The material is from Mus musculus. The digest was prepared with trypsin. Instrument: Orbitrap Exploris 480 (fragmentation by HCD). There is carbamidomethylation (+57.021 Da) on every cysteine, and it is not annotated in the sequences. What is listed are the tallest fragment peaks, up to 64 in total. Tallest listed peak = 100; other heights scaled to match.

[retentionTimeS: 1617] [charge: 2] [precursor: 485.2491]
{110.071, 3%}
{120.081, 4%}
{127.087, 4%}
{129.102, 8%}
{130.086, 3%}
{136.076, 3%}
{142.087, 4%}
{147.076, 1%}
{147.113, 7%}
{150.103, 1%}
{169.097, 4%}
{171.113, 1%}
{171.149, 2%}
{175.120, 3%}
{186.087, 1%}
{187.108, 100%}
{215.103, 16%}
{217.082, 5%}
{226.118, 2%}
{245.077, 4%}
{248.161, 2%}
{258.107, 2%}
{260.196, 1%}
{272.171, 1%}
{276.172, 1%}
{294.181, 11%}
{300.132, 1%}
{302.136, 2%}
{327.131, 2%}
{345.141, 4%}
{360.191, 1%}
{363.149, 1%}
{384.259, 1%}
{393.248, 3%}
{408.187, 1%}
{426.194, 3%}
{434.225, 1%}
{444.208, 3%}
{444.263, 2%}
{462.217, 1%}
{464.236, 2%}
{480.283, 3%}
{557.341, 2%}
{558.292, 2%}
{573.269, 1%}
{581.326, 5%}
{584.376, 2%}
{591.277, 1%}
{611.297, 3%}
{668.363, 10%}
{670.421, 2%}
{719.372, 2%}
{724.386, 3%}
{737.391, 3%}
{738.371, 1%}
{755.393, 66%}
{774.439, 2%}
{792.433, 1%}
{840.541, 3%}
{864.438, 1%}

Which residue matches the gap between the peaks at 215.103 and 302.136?
Observed difference: 87.033. Matching residue: serine (S). Residue mass: 87.032.

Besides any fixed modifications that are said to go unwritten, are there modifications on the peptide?
No, none.

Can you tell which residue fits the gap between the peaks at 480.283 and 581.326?
The distance between the peaks is 101.043, which fits the residue mass of threonine (T), 101.048.

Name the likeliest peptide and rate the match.
DVSSTSVFK
Conf.: 99%

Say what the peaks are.
immonium F = 120.08; y1-H2O = 129.10; y1-NH3 = 130.09; y1 = 147.11; a2 = 187.11; b2 = 215.10; y2-H2O = 276.17; y2 = 294.18; b3 = 302.14; SSTS internal = 363.15; y3 = 393.25; y4 = 480.28; y5 = 581.33; y6 = 668.36; y7-H2O = 737.39; y7-NH3 = 738.37; y7 = 755.39

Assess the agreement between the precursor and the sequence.
The expected m/z is 485.2480, making the error +2.2 ppm.

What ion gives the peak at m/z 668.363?
Peak m/z 668.363 -> y6: the last 6 residues (STSVFK), charge 1+.

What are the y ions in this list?
y1, y2, y3, y4, y5, y6 and y7.